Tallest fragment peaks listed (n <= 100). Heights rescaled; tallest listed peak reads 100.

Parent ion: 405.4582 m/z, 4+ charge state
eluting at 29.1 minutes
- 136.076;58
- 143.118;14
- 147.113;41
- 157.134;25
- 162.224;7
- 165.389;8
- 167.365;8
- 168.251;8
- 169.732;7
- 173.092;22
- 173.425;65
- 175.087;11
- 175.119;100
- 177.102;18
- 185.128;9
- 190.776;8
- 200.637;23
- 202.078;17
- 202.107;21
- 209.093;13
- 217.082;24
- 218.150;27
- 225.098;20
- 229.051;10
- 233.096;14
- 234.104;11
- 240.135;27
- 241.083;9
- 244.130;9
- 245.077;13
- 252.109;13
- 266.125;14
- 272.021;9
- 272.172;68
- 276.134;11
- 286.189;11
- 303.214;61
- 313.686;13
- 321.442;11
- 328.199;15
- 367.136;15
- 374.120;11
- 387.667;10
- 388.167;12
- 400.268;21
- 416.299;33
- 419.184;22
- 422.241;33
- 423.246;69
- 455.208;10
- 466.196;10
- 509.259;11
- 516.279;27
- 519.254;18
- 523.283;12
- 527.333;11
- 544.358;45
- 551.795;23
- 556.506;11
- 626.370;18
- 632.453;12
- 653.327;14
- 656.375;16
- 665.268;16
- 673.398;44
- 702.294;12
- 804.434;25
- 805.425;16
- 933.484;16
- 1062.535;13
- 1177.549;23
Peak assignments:
ion	m/z
a2	157.134
y1	175.119
b2	185.128
y2-NH3	286.189
y2	303.214
y5-H2O^2	328.199
internal DEE	374.120
y3	416.299
y4-NH3	527.333
y4	544.358
y10^2	653.327
y5-NH3	656.375
y5	673.398
y6	804.434
y7	933.484
y8	1062.535
y9	1177.549
Leading candidate: IAEKDEEMEQIKR [50%]; alternatively LAEKDEEMEQIKR [50%]
The sequence fits with Ile and with Leu.
Observed mass: 1617.804 Da

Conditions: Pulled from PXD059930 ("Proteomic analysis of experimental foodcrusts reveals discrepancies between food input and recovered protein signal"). Enzyme used for proteolysis: trypsin. Measured on Orbitrap Fusion (HCD).